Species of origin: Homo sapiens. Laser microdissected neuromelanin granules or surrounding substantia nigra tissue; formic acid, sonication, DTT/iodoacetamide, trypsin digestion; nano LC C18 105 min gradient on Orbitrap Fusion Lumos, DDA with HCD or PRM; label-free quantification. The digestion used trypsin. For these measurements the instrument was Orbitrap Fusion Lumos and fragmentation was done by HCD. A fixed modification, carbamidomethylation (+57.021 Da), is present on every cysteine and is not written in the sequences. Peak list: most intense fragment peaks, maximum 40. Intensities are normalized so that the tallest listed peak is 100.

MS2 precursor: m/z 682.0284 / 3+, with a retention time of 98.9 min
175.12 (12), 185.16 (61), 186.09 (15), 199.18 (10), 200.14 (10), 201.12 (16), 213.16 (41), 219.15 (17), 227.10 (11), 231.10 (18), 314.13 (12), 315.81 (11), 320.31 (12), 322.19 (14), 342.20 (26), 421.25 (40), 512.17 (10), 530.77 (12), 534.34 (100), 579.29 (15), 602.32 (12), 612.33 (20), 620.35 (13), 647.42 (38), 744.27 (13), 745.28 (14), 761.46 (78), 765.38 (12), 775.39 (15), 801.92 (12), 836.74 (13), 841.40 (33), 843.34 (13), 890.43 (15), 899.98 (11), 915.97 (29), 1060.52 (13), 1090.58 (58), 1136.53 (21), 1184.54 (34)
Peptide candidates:
1) VIEVGNNDIDDVNIIVFR, very high, 99%
PTMs: none | Calculated mass: 2043.0637 Da | Share of listed intensity explained: 61% | Backbone bonds with an ion: 12 of 17 | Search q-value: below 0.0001 | Precursor neutral mass: 2043.063 Da
Matched peaks:
* 175.12 = y1
* 185.16 = a2
* 213.16 = b2
* 322.19 = y2
* 342.20 = b3
* 421.25 = y3
* 534.34 = y4
* 612.33 = b6
* 647.42 = y5
* 761.46 = y6
* 765.38 = y13-NH3++
* 841.40 = b8
* 1090.58 = y9
* 1184.54 = b11